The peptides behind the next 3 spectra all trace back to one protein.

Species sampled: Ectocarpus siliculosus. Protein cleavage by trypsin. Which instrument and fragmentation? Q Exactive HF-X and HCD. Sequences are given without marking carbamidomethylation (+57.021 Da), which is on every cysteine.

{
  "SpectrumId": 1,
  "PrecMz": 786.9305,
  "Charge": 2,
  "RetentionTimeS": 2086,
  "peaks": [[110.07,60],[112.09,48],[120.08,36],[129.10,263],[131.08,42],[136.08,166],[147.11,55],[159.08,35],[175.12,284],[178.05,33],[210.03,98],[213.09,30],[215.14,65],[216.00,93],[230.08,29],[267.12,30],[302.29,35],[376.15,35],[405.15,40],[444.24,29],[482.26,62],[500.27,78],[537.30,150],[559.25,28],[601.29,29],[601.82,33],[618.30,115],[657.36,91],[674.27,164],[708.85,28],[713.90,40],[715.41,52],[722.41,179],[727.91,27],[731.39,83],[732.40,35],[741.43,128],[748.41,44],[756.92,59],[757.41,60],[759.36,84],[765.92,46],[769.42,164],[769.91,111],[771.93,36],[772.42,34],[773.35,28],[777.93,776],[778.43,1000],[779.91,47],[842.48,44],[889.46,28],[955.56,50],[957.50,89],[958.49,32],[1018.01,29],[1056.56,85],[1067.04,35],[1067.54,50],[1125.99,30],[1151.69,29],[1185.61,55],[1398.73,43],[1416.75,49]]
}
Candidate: ELKEVSRLPVSCR
Est. probability: 99%
Assigned peaks:
m/z 175.12: y1
m/z 618.30: y5
m/z 731.39: y6
m/z 444.24: y7(2+)
m/z 537.30: y9(2+)
m/z 601.82: y10(2+)
m/z 722.41: y12(2+)
m/z 500.27: b4
m/z 842.48: b7
m/z 955.56: b8
m/z 1151.69: b10
m/z 1398.73: b12
m/z 405.15: y3-17
m/z 601.29: y5-17
m/z 957.50: y8-17
m/z 1056.56: y9-17
m/z 1185.61: y10-17
m/z 657.36: y11-17(2+)
m/z 713.90: y12-17(2+)
m/z 482.26: b4-18
m/z 215.14: a2
m/z 777.93: parent-18(2+)
m/z 778.43: parent-17(2+)
m/z 112.09: immonium R-17

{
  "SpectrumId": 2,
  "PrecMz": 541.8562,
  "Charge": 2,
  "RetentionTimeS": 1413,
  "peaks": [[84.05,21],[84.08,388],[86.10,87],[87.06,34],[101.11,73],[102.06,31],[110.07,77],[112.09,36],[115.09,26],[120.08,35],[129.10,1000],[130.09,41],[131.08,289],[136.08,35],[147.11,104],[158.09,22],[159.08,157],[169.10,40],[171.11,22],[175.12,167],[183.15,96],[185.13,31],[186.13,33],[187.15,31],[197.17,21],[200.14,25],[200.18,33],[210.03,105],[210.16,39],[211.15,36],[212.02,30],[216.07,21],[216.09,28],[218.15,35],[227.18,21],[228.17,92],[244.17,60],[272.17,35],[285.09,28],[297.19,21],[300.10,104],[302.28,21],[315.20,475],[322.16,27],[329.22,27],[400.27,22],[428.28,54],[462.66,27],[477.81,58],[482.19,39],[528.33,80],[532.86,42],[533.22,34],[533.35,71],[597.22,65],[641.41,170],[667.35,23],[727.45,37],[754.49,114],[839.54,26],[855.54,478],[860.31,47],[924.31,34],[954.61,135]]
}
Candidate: KVTILQRPK
Est. probability: 99%
Assigned peaks:
m/z 147.11: y1
m/z 244.17: y2
m/z 400.27: y3
m/z 528.33: y4
m/z 641.41: y5
m/z 754.49: y6
m/z 855.54: y7
m/z 428.28: y7(2+)
m/z 954.61: y8
m/z 477.81: y8(2+)
m/z 228.17: b2
m/z 329.22: b3
m/z 839.54: b7
m/z 129.10: y1-18
m/z 130.09: y1-17
m/z 210.16: b2-18
m/z 211.15: b2-17
m/z 101.11: a1
m/z 200.18: a2
m/z 532.86: parent-18(2+)
m/z 84.05: immonium Q-17
m/z 84.08: immonium K-17
m/z 86.10: immonium L/I
m/z 112.09: immonium R-17

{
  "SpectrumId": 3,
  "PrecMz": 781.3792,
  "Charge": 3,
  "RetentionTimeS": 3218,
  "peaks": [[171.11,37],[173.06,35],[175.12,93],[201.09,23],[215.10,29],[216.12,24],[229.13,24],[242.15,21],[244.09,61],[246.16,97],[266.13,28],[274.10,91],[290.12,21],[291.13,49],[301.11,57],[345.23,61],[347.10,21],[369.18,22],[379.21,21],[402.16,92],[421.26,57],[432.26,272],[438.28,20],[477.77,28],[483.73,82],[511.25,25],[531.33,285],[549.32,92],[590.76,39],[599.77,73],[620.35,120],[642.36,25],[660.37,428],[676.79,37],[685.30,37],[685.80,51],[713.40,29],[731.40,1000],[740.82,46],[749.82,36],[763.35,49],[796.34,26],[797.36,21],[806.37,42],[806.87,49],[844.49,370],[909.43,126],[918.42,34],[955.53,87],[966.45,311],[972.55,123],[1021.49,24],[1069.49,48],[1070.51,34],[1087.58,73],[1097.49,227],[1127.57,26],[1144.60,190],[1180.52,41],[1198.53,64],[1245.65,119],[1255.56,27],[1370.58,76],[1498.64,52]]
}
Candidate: AVLHQACEGMTGDQLAEVSVAR
Est. probability: 99%
Assigned peaks:
m/z 175.12: y1
m/z 246.16: y2
m/z 345.23: y3
m/z 432.26: y4
m/z 531.33: y5
m/z 660.37: y6
m/z 731.40: y7
m/z 844.49: y8
m/z 972.55: y9
m/z 1087.58: y10
m/z 1144.60: y11
m/z 1245.65: y12
m/z 171.11: b2
m/z 421.26: b4
m/z 549.32: b5
m/z 620.35: b6
m/z 909.43: b8
m/z 966.45: b9
m/z 483.73: b9(2+)
m/z 1097.49: b10
m/z 1198.53: b11
m/z 599.77: b11(2+)
m/z 1255.56: b12
m/z 1370.58: b13
m/z 685.80: b13(2+)
m/z 1498.64: b14
m/z 749.82: b14(2+)
m/z 806.37: b15(2+)
m/z 229.13: y2-17
m/z 642.36: y6-18
m/z 955.53: y9-17
m/z 477.77: y9-18(2+)
m/z 1127.57: y11-17
m/z 763.35: b7-17
m/z 1180.52: b11-18
m/z 590.76: b11-18(2+)
m/z 676.79: b13-18(2+)
m/z 740.82: b14-18(2+)
m/z 797.36: b15-18(2+)
m/z 1069.49: a10
m/z 173.06: GD internal
m/z 201.09: AE internal
m/z 242.15: QL internal
m/z 244.09: DQ internal
m/z 266.13: HQ internal
m/z 274.10: TGD internal
m/z 290.12: GMT internal
m/z 301.11: GDQ internal
m/z 347.10: CEG internal
m/z 379.21: LHQ internal
m/z 402.16: TGDQ internal
m/z 806.87: b15(2+)+i

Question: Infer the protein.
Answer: Uncharacterized protein (Esi_0220_0028, D8LIN1).

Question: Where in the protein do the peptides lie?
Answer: KVTILQRPK (10-18), ELKEVSRLPVSCR (37-49), AVLHQACEGMTGDQLAEVSVAR (56-77).

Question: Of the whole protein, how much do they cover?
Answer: covered=44; length=107 residues; coverage=41%